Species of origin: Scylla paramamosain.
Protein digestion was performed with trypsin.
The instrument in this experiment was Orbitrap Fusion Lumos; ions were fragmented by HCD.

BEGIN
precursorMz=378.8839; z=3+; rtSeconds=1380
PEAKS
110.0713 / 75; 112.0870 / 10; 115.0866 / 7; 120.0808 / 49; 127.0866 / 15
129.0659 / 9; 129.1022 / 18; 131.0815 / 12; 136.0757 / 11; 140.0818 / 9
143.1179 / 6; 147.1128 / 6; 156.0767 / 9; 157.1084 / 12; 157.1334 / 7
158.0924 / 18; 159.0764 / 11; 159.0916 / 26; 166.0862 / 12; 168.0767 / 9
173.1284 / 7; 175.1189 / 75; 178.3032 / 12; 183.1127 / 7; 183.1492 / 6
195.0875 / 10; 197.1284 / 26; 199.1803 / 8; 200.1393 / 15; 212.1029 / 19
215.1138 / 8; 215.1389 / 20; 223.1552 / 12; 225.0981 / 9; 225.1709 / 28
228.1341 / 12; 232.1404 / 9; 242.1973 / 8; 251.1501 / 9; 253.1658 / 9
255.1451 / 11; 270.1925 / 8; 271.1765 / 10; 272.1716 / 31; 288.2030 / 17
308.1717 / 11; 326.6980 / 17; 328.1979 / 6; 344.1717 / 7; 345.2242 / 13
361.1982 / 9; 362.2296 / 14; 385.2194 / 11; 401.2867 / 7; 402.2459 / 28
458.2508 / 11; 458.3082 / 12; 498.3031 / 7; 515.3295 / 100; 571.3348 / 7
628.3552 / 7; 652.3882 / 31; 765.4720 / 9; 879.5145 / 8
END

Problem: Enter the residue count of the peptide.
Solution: 11 residues long.

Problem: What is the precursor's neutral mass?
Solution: By the relation M = (m/z − 1.00728) × 3, M is 1133.630 Da.

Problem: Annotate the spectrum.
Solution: 175.1189 [y1 +R] | 232.1404 [y2 +G] | 345.2242 [y3 +I] | 458.3082 [y4 +L] | 515.3295 [y5 +G] | 652.3882 [y6 +H] | 326.6980 [y6++] | 765.4720 [y7 +L] | 879.5145 [y8 +N] | 159.0764 [b2 +TG] | 157.1084 [y1-H2O] | 158.0924 [y1-NH3] | 215.1138 [y2-NH3] | 328.1979 [y3-NH3] | 498.3031 [y5-NH3] | 131.0815 [a2] | 228.1341 [a3] | 195.0875 [int(HG)] | 212.1029 [int(PN)] | 223.1552 [int(LH-CO)] | 251.1501 [int(LH)] | 308.1717 [int(LHG)] | 110.0713 [imm H] | 112.0870 [imm R-NH3]

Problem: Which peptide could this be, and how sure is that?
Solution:
#1 TGPNLHGLIGR	99%

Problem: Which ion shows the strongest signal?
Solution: The signal at m/z 515.3295 corresponds to y5, namely the last 5 residues (GLIGR), charge 1+.